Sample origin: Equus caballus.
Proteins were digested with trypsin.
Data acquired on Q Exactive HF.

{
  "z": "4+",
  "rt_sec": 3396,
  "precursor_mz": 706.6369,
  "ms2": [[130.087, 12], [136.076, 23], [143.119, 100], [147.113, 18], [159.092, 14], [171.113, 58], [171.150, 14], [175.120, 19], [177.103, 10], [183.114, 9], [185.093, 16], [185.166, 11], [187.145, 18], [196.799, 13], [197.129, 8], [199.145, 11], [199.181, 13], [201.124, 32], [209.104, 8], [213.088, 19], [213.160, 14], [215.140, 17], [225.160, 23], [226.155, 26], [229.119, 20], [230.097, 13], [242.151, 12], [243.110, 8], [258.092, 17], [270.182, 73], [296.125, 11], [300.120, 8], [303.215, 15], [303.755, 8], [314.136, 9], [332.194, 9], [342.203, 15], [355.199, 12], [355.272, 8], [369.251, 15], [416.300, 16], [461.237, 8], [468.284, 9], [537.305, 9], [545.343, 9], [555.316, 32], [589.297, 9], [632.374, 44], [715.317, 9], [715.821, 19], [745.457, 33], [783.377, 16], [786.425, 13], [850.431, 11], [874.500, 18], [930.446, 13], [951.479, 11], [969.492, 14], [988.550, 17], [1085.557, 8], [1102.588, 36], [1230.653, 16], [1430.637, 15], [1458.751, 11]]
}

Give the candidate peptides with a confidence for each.
AVPKEISPDTTLLDLQNNEISELRK, high

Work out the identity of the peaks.
130.087 (y1-NH3), 143.119 (a2), 147.113 (y1), 171.113 (b2), 296.125 (internal PDT-H2O), 300.120 (internal SPD), 303.215 (y2), 314.136 (internal PDT), 342.203 (internal LLD), 355.199 (internal PKE), 416.300 (y3), 468.284 (internal PKEI), 545.343 (y4), 555.316 (internal PKEIS), 632.374 (y5), 745.457 (y6), 786.425 (y13^2+), 874.500 (y7), 988.550 (y8), 1085.557 (y9-NH3), 1102.588 (y9), 1230.653 (y10), 1458.751 (y12)